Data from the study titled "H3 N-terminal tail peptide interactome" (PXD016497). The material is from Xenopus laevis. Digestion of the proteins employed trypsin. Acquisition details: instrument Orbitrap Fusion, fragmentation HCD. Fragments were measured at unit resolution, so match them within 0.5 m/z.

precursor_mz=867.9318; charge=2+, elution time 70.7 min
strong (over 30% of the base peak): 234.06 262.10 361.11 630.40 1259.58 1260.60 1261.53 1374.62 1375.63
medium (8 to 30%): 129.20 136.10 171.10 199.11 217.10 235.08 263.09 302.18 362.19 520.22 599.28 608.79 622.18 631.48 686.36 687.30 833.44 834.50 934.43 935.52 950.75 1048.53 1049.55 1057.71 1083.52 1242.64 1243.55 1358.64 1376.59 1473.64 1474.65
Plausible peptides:
1. NFVDPNNTFGNRNLL 99%
Mods: none
Chemical formula: C76H115N23O24
Explained intensity: 68%
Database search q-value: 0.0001
Neutral mass: 1733.849 Da
Order not shown by the fragments: N1-F2, P5-N6, G10-L15
Peak labels: 234.06 is a2, 262.10 is b2, 361.11 is b3, 630.40 is y11++, 686.36 is y6, 687.30 is b6, 833.44 is y7, 934.43 is y8, 935.52 is y8 isotope, 1048.53 is y9, 1049.55 is b9, 1242.64 is y11-NH3, 1259.58 is y11, 1260.60 is y11 isotope, 1358.64 is b12-H2O, 1374.62 is y12, 1375.63 is y12 isotope, 1473.64 is y13 or b13-NH3